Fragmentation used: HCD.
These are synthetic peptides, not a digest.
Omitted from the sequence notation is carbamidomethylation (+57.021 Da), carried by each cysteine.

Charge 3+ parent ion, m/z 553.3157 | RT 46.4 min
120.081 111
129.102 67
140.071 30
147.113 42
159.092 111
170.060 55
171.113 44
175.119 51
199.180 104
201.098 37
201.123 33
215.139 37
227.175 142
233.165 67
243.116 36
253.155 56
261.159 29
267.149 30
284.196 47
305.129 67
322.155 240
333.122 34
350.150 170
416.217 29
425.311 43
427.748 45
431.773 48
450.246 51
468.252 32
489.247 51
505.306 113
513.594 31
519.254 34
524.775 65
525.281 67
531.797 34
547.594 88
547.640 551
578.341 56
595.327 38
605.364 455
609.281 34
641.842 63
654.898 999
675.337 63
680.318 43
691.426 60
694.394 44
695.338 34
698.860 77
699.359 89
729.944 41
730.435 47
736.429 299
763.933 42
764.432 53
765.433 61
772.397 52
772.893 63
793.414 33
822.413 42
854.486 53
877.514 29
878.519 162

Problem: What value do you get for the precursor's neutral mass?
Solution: The expression (m/z − 1.00728) × 3 evaluates to 1656.925 Da.

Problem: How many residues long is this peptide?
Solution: It has 13 residues.

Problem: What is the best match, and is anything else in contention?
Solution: WYVTVFPLRALHR
Posterior probability: 99%

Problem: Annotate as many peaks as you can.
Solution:
  654.898 y11^2
  547.640 precursor-NH3^3
  605.364 y10^2
  736.429 y12^2
  322.155 a2
  350.150 b2
  505.306 y8^2
  159.092 W immonium
  120.081 F immonium
  175.119 y1
  431.773 y7^2
  201.123 internal-VT

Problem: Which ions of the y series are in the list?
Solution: y1, y7, y8, y10, y11 and y12.